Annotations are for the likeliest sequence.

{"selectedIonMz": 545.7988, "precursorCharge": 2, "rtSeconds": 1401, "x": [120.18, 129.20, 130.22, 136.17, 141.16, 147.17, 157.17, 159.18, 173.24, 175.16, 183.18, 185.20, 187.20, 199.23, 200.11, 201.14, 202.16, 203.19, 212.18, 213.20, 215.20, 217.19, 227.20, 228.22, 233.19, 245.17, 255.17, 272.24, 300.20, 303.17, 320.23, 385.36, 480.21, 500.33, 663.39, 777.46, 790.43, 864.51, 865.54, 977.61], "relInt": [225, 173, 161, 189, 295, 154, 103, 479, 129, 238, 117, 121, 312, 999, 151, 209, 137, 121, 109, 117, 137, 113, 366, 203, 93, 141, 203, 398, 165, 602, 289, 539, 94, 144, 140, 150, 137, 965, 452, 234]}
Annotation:
199.23  a2
864.51  y7
385.36  y3
865.54  y7 M+1
272.24  y2
227.20  b2
175.16  y1
977.61  y8
255.17  y2-NH3
136.17  Y immonium
777.46  y6
500.33  y4
663.39  y5
157.17  y1-H2O
Proposed peptide: ILSNYDLPR (prob. 0.99)
Modifications: none; Molecular formula: C49H79N13O15; Error: +1.1 ppm; Intensity explained: 51%; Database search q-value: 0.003; From protein: NADH dehydrogenase [ubiquinone] 1 alpha subcomplex subunit 6 (551042, A0A7M7R7S1); Protein positions: 41-49; Neutral mass: 1089.583 Da; Specificity: one end was not made by the enzyme; Stretches of unproven order: none

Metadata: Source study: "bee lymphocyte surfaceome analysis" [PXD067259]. The sample originates from Apis mellifera. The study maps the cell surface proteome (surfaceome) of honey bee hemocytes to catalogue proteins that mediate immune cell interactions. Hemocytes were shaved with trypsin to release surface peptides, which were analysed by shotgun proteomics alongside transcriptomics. Recorded for this sample: material: hemocytes; extract: cell-surface tryptic shaving peptides. Digestion enzyme: trypsin. The peptide ions were fragmented by HCD; the mass spectrometer was Orbitrap Exploris 240. Fragment masses are of low resolution, good to about 0.5 m/z.